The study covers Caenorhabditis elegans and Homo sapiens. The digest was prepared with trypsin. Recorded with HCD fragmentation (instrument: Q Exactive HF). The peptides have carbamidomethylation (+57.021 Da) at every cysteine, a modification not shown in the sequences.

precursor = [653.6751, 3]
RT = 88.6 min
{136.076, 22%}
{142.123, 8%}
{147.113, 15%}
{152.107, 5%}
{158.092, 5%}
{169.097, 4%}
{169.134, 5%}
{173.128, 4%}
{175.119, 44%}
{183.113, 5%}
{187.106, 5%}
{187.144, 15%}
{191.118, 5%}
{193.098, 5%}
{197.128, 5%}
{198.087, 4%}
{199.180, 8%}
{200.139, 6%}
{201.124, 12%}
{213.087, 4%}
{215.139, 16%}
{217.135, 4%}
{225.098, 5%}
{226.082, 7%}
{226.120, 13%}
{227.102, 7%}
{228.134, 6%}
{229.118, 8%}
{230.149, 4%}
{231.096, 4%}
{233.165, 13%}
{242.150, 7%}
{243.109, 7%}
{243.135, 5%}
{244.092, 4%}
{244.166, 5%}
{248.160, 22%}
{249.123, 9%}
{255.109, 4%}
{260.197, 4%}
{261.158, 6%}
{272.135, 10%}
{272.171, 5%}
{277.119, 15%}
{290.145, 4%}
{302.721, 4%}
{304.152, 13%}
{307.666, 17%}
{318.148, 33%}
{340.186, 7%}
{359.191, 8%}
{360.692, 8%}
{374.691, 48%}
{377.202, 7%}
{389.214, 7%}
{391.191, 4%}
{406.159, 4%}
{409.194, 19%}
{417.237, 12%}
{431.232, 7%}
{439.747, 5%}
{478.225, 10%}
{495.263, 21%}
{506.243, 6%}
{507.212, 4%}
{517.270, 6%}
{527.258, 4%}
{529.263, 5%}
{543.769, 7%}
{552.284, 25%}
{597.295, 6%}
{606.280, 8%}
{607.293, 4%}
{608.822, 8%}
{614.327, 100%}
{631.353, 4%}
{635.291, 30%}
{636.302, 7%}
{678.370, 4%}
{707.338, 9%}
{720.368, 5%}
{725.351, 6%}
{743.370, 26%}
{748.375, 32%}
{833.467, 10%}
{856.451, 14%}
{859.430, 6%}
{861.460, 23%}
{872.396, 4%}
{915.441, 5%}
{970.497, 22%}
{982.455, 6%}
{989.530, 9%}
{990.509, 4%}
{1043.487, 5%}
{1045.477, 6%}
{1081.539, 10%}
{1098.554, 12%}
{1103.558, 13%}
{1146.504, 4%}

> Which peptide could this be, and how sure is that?
DRHPELIQNLEPQVDR
Conf.: 0.99

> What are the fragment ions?
175.119 → y1
290.145 → y2
389.214 → y3
517.270 → y4
614.327 → y5
307.666 → y5++
743.370 → y6
856.451 → y7
970.497 → y8
1098.554 → y9
272.135 → b2
409.194 → b3
506.243 → b4
635.291 → b5
318.148 → b5++
748.375 → b6
374.691 → b6++
861.460 → b7
431.232 → b7++
495.263 → b8++
1103.558 → b9
552.284 → b9++
608.822 → b10++
158.092 → y1-NH3
597.295 → y5-NH3
725.351 → y6-H2O
1081.539 → y9-NH3
255.109 → b2-NH3
543.769 → b9-NH3++
607.293 → a5
833.467 → a7
200.139 → int. NL-CO
215.139 → int. EL-CO
226.120 → int. PQ
227.102 → int. PE
228.134 → int. NL
242.150 → int. IQ
243.109 → int. QN
243.135 → int. EL
340.186 → int. PEL

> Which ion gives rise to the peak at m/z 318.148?
Assignment for m/z 318.148: b5++, i.e. the first 5 residues (DRHPE), charge 2+.

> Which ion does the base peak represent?
The peak at m/z 614.327 comes from y5, that is, the last 5 residues (PQVDR), charge 1+.

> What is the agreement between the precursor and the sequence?
Referenced to the computed m/z of 653.6729, the error is +3.3 ppm.